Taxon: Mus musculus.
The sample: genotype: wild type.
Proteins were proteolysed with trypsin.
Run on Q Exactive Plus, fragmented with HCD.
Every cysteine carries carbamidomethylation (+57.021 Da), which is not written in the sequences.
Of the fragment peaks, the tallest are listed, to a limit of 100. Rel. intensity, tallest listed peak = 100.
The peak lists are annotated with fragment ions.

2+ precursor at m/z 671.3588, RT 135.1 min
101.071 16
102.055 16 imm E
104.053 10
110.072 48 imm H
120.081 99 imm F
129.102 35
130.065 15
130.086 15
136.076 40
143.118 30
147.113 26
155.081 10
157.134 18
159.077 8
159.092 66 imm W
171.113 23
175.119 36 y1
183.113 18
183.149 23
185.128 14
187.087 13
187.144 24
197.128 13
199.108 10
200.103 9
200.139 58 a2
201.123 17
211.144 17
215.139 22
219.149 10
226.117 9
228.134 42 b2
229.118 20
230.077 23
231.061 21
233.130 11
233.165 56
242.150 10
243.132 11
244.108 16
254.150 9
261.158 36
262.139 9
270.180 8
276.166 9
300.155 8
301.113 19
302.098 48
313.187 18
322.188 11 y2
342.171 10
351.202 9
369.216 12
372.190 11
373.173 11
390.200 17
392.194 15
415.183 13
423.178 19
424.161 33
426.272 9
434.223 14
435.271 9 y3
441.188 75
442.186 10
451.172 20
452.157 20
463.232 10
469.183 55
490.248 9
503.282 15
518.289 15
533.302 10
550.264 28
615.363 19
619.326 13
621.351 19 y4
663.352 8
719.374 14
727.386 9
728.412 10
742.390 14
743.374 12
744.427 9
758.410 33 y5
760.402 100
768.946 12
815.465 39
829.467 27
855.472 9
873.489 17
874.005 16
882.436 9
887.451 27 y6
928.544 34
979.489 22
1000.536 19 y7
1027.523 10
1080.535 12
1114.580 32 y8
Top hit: NLNLEHWLFR
Conf.: 0.99
Also possible: nothing close
Modified residues: none
Formula: C63H92N18O15
Calculated monoisotopic mass: 1340.6990 Da
Precursor mass error: +3.0 ppm
Matched intensity: 24%
Protein's organism: Mus musculus
Neutral mass: 1340.703 Da
Order taken from the database: N1-L2